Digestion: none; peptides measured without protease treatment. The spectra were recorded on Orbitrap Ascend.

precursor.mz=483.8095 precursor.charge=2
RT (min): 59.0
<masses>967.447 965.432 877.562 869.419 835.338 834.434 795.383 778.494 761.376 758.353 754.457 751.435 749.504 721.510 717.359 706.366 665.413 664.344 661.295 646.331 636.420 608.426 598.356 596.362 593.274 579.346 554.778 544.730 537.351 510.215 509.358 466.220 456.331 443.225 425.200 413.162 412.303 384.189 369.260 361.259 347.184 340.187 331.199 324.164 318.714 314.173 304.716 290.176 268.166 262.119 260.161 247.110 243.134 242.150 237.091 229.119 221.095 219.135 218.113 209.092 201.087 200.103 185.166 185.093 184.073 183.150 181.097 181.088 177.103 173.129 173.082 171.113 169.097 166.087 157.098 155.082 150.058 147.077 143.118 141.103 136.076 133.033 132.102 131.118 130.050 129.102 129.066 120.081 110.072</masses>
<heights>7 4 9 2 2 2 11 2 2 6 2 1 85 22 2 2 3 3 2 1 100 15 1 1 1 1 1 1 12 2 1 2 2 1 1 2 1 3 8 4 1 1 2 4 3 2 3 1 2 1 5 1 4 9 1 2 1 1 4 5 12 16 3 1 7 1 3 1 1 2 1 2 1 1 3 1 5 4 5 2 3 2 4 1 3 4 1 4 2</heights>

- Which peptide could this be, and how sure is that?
  VLRPAVLQA, 0.99

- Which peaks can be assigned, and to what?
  {"y2": 218.11, "y3": 331.20, "y6": 598.36, "y7": 754.46, "b3": 369.26, "b5": 537.35, "b6": 636.42, "b6++": 318.71, "b7": 749.50, "b8": 877.56, "y2-H2O": 200.10, "y2-NH3": 201.09, "y3-NH3": 314.17, "a2": 185.17, "a5": 509.36, "a6": 608.43, "a7": 721.51, "internal-PA-CO": 141.10, "internal-AV-CO": 143.12, "internal-PA": 169.10, "internal-AV": 171.11, "internal-LQ": 242.15, "internal-PAV": 268.17}

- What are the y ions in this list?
  y2, y3, y6 and y7.

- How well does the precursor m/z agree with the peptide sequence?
  Expected m/z 483.8084; deviation +2.3 ppm.

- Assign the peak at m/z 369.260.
  m/z 369.260 is identified as b3, representing the first 3 residues (VLR), charge 1+.

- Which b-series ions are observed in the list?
  b3, b5, b6, b7 and b8.